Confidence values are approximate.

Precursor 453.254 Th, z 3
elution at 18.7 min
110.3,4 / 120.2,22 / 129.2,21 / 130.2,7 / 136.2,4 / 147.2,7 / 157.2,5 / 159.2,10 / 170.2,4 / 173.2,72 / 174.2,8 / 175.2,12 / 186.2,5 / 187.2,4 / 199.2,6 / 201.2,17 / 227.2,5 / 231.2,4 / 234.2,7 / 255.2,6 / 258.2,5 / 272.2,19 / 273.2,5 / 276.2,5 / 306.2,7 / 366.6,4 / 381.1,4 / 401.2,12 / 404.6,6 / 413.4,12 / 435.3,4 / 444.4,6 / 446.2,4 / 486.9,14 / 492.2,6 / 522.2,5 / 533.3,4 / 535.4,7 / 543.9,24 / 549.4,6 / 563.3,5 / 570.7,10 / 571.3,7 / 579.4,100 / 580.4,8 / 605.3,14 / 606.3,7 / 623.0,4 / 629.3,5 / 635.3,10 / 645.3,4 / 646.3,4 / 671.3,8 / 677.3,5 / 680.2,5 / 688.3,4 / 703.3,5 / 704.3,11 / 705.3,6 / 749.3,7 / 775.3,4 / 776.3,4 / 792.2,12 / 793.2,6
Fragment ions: 175.2 [y1], 413.4 [y6^2+], 486.9 [y7^2+], 579.4 [y9^2+], 201.2 [b2], 533.3 [b5], 173.2 [a2], 272.2 [y2 or b3], 543.9 [y8^2+ or b9^2+], 110.3 [imm(H)], 120.2 [imm(F)]
Putative peptide: SLANFHFLRPR
Match confidence: secure
Other contenders: n/a
Formula: C63H96N20O14 | Theoretical neutral mass: 1356.7415 Da | Share of listed intensity explained: 46%

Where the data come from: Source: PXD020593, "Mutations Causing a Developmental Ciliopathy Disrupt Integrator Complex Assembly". The study covers Drosophila melanogaster and Homo sapiens. Proteolytic enzyme: trypsin. The instrument was Orbitrap Fusion. Fragment tolerance: 0.5 m/z.